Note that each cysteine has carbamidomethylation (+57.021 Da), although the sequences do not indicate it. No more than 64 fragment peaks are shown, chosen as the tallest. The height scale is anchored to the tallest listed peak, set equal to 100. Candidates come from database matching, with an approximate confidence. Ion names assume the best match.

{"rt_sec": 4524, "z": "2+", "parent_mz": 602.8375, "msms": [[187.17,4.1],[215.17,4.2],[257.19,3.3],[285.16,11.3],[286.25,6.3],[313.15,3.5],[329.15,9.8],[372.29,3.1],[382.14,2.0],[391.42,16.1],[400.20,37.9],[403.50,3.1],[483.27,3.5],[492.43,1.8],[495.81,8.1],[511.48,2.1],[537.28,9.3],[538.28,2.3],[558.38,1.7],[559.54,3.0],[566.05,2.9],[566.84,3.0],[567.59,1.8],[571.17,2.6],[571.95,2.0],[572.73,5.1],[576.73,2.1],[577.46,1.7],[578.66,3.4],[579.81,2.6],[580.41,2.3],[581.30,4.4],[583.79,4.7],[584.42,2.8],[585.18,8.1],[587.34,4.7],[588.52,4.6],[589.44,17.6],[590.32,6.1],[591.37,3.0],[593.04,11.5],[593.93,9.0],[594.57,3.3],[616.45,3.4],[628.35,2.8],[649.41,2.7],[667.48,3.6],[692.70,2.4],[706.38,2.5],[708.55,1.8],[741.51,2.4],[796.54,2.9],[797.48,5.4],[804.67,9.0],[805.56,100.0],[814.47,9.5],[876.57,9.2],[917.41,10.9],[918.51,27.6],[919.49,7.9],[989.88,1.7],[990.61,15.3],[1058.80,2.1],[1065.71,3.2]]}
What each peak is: a2 (187.17); b2 (215.17); b3 (329.15); a4 (372.29); b4 (400.20); y9++ (495.81); y5-H2O (577.46); y7 (805.56); y8 (876.57); y9 (990.61)
Candidate: DVNAPLPTPFK(+6)
Match probability: 0.65
Also possible: another sequence or form - 0.35

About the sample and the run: Source species: Saccharomyces cerevisiae. Sample conditions: run type: fraction series; material: mother cells; time: one synchronized cell cycle from virgin G1 cells; fraction: 7. Peptides were produced with trypsin as the protease. Acquisition instrument: LTQ Orbitrap. Fragment tolerance: 0.5 m/z.